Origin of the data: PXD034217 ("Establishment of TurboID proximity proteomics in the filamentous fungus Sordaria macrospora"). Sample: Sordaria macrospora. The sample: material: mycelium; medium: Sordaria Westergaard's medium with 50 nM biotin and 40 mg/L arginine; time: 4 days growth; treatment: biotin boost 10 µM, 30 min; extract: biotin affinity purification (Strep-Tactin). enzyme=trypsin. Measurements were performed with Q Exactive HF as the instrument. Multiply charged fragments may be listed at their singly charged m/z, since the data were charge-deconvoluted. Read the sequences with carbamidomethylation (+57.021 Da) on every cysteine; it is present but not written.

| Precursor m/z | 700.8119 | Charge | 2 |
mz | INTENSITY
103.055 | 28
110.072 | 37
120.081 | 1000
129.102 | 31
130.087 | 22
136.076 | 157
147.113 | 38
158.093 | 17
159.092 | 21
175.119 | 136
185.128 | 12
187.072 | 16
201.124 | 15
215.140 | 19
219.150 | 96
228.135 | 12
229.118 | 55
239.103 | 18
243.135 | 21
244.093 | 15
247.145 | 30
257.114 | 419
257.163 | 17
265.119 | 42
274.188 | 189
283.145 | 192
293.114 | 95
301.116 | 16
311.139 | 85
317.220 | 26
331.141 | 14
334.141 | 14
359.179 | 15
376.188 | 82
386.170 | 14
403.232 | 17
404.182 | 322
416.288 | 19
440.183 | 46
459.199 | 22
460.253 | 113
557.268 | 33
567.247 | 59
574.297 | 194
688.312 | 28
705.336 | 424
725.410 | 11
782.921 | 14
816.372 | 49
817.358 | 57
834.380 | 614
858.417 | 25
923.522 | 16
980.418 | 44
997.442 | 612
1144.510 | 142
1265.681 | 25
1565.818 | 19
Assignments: 120.081 [Imm-F] | 136.076 [Imm-Y] | 158.093 [y(1)-NH3] | 175.119 [y(1)] | 187.072 [GE internal] | 219.150 [VF-CO internal] | 229.118 [a(2)] | 239.103 [b(2)-H2O] | 247.145 [VF internal] | 257.114 [b(2)] | 257.163 [y(2)-NH3] | 265.119 [YE-CO internal] | 274.188 [y(2)] | 283.145 [FY-CO internal] | 293.114 [YE internal] | 301.116 [NGE internal] | 311.139 [FY internal] | 376.188 [a(3)] | 386.170 [b(3)-H2O] | 403.232 [y(3)] | 404.182 [b(3)] | 440.183 [FYE internal] | 460.253 [y(4)] | 557.268 [y(5)-NH3] | 567.247 [b(4)] | 574.297 [y(5)] | 688.312 [y(6)-NH3] | 705.336 [y(6)] | 816.372 [y(7)-H2O] | 817.358 [y(7)-NH3] | 834.380 [y(7)] | 980.418 [y(8)-NH3] | 997.442 [y(8)] | 1144.510 [y(9)]
Top hit: (+27.99)-EVFYEMNGEVR
Reliability: 0.85
Other possibilities: none of these (prob. 0.15)
Formula: C61H89N15O21S
Precursor error: +1.0 ppm
Explained intensity: 92%
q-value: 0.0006
From protein: Pyruvate carboxylase (SMACR_05967, A0A8S8ZUM7)
Precursor neutral mass: 1399.609 Da